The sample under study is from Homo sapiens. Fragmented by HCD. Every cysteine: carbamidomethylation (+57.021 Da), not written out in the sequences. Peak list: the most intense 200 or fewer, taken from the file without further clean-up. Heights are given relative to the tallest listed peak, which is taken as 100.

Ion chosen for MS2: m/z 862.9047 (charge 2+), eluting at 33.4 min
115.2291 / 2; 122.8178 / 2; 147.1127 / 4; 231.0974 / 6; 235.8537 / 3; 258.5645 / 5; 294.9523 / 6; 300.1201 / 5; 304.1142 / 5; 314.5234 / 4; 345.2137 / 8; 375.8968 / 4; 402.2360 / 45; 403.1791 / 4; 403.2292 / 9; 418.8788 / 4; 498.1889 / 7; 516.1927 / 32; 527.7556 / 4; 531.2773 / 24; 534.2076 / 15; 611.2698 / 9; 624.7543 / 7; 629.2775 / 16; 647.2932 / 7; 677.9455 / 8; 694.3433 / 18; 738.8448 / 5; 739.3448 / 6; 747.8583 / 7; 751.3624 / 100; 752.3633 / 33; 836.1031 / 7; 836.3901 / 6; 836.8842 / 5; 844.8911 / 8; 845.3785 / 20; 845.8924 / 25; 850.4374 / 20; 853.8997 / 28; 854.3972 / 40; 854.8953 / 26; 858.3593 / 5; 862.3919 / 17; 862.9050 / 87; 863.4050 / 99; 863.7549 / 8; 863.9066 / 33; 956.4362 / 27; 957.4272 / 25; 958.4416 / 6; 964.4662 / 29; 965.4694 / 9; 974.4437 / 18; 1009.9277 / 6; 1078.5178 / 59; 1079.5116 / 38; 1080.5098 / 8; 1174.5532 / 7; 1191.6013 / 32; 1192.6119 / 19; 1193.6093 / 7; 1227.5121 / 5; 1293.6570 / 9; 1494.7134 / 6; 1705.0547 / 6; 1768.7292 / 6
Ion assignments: y1 at 147.1127, b2 at 231.0974, b3-H2O at 300.1201, TSD internal at 304.1142, y3 at 345.2137, y4 at 402.2360, b5-H2O at 516.1927, y5 at 531.2773, b5 at 534.2076, b6-H2O at 629.2775, b6 at 647.2932, y6 at 694.3433, y14-H2O++ at 738.8448, y14-NH3++ at 739.3448, y14++ at 747.8583, y7 at 751.3624, y7 isotope at 752.3633, y8 at 850.4374, parent-H2O++ at 853.8997, parent-NH3++ at 854.3972, parent-NH3++ isotope at 854.8953, b8-NH3 at 858.3593, parent++ at 862.9050, parent++ isotope at 863.4050, parent++ 2nd isotope at 863.9066, b9-H2O at 956.4362, b9-NH3 at 957.4272, y9 at 964.4662, y9 isotope at 965.4694, b9 at 974.4437, y10 at 1078.5178, y10 isotope at 1079.5116, y10 2nd isotope at 1080.5098, y11 at 1191.6013, y11 isotope at 1192.6119, y11 2nd isotope at 1193.6093, y14 at 1494.7134
Sequences that fit:
- ETSDTLNNVGYQ[Deamidated]GPTK [confident]
Mods: deamidation on Q12
Error: +2.8 ppm
Bonds covered: 11 of 15
Protein: Leucine-rich repeat flightless-interacting protein 1 (LRRFIP1, Q32MZ4)
Residues: 264-279
Species: Homo sapiens
Observed mass: 1723.795 Da